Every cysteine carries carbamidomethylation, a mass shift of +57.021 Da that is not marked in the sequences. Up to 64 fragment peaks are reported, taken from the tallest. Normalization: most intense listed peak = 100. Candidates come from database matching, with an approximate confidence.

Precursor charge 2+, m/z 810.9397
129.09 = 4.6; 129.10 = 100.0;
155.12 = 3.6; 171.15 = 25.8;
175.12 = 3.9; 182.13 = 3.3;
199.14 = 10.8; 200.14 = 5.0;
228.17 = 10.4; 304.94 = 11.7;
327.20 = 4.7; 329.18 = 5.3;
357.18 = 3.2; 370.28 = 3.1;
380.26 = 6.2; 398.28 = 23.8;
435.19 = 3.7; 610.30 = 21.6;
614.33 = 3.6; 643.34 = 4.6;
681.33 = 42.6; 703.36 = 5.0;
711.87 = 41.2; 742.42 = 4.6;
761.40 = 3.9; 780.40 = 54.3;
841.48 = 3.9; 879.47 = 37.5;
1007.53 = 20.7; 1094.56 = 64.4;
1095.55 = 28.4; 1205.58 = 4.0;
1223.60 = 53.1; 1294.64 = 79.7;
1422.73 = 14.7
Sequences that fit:
#1 VVKAESQVVAGTNYR 0.99
PTMs: none | Chemical formula: C70H117N21O23 | Calculated monoisotopic mass: 1619.8631 Da | Precursor error: +1.1 ppm | Backbone bonds with an ion: 11 of 14 | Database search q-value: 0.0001 | Source protein: Cystatin (DPMN_056876, A0A9D4CTD3) | Protein positions: 18-32 | Order not fixed by the main ion series: G11-Y14
Peak assignments: y(12)+ at 1294.64, y(10)+ at 1094.56, y(7)+ at 780.40, y(11)+ at 1223.60, y(6)+ at 681.33, y(13)++ at 711.87, y(8)+ at 879.47, a(2)+ at 171.15, b(4)+ at 398.28, y(5)+ at 610.30, y(9)+ at 1007.53, y(13)+ at 1422.73, b(2)+ at 199.14, int. VK at 228.17, b(4)-H2O+ at 380.26, int. KAE at 329.18, int. KA at 200.14, y(13)-NH3++ at 703.36, int. QVV at 327.20, b(7)+ at 742.42, y(11)-H2O+ at 1205.58, y(1)+ at 175.12, y(14)++ at 761.40, b(8)+ at 841.48, y(3)-NH3+ at 435.19, a(4)+ at 370.28

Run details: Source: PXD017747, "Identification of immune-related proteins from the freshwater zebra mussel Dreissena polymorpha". This sample is of Dreissena polymorpha origin. The protein sample was treated with trypsin for digestion. The experiment used Q Exactive HF as its mass spectrometer.